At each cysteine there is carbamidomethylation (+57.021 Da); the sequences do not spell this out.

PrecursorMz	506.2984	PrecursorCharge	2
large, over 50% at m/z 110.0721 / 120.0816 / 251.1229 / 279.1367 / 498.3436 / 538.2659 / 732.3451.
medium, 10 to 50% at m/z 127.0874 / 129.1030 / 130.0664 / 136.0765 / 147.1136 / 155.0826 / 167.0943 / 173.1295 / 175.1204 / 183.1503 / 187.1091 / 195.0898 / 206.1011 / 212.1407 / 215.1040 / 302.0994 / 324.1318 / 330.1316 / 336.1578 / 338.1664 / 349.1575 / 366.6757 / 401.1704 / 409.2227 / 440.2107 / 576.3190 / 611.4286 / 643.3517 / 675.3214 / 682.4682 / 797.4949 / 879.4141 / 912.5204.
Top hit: VDDAIPILR (almost certain, 99%)
PTMs: none | Monoisotopic mass: 1010.5760 Da | Error: +6.1 ppm | Intensity explained: 26% | Cleavages seen: 6 of 8 | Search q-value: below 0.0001 | Protein match: Pentatricopeptide repeat-containing protein 2 (A0A8R2AFI7) | Residues: 275-283 | Species: Bombyx mori | Precursor neutral mass: 1010.582 Da | Order taken from the database: P6-L8
Ion assignments:
* 175.1204 = y1
* 187.1091 = a2
* 215.1040 = b2
* 302.0994 = int. DDA
* 330.1316 = b3
* 401.1704 = b4
* 498.3436 = y4
* 611.4286 = y5
* 682.4682 = y6
* 797.4949 = y7
* 912.5204 = y8

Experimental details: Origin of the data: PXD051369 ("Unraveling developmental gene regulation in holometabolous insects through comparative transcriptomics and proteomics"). The sample under study is from Bombyx mori. Recorded for this sample: material: whole animal; time: egg, freshly laid (white); stage: egg. Proteins were subjected to digestion with trypsin. Spectra from Orbitrap Exploris 480, fragmentation method HCD.